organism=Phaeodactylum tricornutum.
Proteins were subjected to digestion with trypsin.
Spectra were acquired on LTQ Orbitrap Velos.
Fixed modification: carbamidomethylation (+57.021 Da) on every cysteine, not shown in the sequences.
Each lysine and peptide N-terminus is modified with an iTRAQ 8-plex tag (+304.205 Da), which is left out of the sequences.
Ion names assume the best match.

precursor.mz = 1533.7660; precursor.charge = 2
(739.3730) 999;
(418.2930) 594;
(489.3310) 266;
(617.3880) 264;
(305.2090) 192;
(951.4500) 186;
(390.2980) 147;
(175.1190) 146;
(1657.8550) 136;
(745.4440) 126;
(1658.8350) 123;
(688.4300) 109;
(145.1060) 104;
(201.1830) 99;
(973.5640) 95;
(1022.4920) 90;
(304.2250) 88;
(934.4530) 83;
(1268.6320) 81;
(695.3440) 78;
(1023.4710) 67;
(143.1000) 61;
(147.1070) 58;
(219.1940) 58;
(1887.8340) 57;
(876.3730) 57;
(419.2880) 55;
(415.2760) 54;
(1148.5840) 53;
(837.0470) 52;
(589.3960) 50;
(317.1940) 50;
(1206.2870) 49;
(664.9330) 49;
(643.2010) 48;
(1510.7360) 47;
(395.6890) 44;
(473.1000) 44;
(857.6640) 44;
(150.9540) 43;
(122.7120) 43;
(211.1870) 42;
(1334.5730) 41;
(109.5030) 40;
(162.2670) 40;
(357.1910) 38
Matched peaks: 175.1190 is y1 | 390.2980 is a1 | 418.2930 is b1 | 489.3310 is b2 | 589.3960 is a3 | 617.3880 is b3 | 688.4300 is b4 | 739.3730 is y7 | 745.4440 is b5 | 951.4500 is y9 | 973.5640 is b7 | 1022.4920 is y10 | 1268.6320 is y12 | 1657.8550 is y15
Possible peptides:
1. IAQAGLDSAYDIFEFVAPDGSATTFR (confidence 90%)
Elemental formula: C132[13C]7H208N33[15N]O44 | Calculated monoisotopic mass: 3065.5289 Da | Precursor error: -3.7 ppm | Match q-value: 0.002 | Protein's organism: Phaeodactylum tricornutum | Measured neutral mass: 3065.517 Da